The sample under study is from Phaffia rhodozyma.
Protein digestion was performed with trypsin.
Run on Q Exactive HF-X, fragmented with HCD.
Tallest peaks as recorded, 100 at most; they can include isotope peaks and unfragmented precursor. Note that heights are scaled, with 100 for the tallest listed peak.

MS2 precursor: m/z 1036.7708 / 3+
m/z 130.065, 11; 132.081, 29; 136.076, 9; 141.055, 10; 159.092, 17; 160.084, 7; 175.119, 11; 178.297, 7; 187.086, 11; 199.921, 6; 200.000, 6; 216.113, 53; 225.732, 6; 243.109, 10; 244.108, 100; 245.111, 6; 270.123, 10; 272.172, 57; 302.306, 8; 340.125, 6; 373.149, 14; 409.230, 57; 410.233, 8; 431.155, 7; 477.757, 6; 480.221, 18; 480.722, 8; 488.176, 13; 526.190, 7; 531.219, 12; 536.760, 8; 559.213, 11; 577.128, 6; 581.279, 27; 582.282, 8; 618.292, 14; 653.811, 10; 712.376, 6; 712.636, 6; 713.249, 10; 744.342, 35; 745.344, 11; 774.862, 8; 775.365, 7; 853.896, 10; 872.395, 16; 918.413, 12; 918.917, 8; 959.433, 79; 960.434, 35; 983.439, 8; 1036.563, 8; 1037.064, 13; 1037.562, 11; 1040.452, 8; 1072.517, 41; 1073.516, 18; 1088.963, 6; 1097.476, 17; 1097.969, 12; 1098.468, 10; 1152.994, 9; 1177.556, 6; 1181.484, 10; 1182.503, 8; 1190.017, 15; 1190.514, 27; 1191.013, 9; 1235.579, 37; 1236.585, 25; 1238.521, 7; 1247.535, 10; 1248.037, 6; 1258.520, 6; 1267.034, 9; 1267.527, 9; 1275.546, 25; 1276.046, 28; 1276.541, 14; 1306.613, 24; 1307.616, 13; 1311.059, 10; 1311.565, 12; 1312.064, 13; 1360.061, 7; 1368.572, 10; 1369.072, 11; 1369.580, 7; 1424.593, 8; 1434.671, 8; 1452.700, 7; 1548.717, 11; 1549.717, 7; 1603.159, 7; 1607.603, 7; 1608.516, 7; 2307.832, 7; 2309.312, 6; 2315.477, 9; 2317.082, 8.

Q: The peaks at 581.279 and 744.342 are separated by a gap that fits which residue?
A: Measured gap 163.063 versus residue mass 163.063: a match to tyrosine (Y).

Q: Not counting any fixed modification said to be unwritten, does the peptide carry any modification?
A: No, none to report.

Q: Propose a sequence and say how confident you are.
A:
- GWEDAGNGQNDEESANQAYISQYGDHPR, 99%

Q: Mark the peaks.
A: 136.076 (imm(Y)), 159.092 (imm(W)), 175.119 (y1), 216.113 (a2), 243.109 (int. QN), 244.108 (b2), 245.111 (b2 iso1), 272.172 (y2), 373.149 (b3), 409.230 (y3), 410.233 (y3 iso1), 431.155 (int. WED), 480.221 (y8²⁺), 480.722 (y8²⁺ iso1), 488.176 (b4), 531.219 (a5), 536.760 (y9²⁺), 559.213 (b5), 581.279 (y5), 582.282 (y5 iso1), 618.292 (y10²⁺), 653.811 (y11²⁺), 713.249 (b7-NH3), 744.342 (y6), 745.344 (y6 iso1), 774.862 (y13²⁺), 775.365 (y13²⁺ iso1), 853.896 (y15²⁺), 872.395 (y7), 918.413 (y16²⁺), 918.917 (y16²⁺ iso1), 959.433 (y8), 960.434 (y8 iso1), 1040.452 (y18²⁺), 1072.517 (y9), 1073.516 (y9 iso1), 1097.476 (y19²⁺), 1097.969 (y19²⁺ iso1), 1098.468 (y19²⁺ iso2), 1152.994 (y20-NH3²⁺), 1190.017 (y21²⁺), 1190.514 (y21²⁺ iso1), 1191.013 (y21²⁺ iso2), 1235.579 (y10), 1236.585 (y10 iso1), 1238.521 (y22-NH3²⁺), 1267.034 (y23-NH3²⁺), 1267.527 (y23-NH3²⁺ iso1), 1275.546 (y23²⁺), 1276.046 (y23²⁺ iso1), 1276.541 (y23²⁺ iso2), 1306.613 (y11), 1307.616 (y11 iso1), 1311.059 (y24²⁺), 1311.565 (y24²⁺ iso1), 1312.064 (y24²⁺ iso2), 1360.061 (y25-NH3²⁺), 1368.572 (y25²⁺), 1369.072 (y25²⁺ iso1), 1369.580 (y25²⁺ iso2), 1424.593 (y26-NH3²⁺), 1434.671 (y12), 1548.717 (y13), 1549.717 (y13 iso1)